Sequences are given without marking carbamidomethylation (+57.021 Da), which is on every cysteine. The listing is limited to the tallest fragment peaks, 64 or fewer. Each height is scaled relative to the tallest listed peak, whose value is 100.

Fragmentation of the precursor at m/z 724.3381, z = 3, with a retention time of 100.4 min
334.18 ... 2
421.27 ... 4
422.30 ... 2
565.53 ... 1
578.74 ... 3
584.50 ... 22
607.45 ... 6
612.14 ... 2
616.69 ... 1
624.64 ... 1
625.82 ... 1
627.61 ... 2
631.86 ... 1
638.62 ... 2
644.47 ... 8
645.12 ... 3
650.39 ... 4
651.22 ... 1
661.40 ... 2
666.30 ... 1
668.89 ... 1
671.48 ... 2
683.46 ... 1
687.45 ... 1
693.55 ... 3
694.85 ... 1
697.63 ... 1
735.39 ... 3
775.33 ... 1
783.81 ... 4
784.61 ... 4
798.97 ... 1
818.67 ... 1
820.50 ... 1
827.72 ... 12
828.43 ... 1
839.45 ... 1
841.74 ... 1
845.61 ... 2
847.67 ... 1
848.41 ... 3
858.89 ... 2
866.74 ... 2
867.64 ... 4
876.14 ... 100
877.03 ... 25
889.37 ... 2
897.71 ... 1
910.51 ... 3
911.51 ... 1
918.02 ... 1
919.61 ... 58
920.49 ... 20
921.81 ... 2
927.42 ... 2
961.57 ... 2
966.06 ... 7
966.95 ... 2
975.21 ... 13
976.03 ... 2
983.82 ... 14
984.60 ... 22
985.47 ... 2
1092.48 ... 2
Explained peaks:
607.45,y4
735.39,y5
848.41,y6
783.81,y13^2
827.72,y14^2
584.50,y15^3
919.61,y16^2
983.82,y17^2
334.18,b3
910.51,y16-H2O^2
975.21,y17-H2O^2
876.14,y15^2 or b16^2
Sequence: GFESPSDNSSAMLLQWHEK(+8.01)
Chance of being right: 99%
PTMs: a heavy SILAC label on K19 | Chemical formula: C88[13C]6H139N23[15N]2O32S | Mass error: +2.0 ppm | Matched intensity: 59% | Species: Homo sapiens | Stretches of unproven order: G1-F2, D7-L13, W16-K19

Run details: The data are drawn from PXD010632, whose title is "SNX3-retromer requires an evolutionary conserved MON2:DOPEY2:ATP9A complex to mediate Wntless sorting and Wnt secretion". The sample derives from Homo sapiens. The sample was digested using trypsin. The mass spectrometer used was LTQ Orbitrap Velos, with CID as the fragmentation method. Fragments were measured at unit resolution, so match them within 0.5 m/z.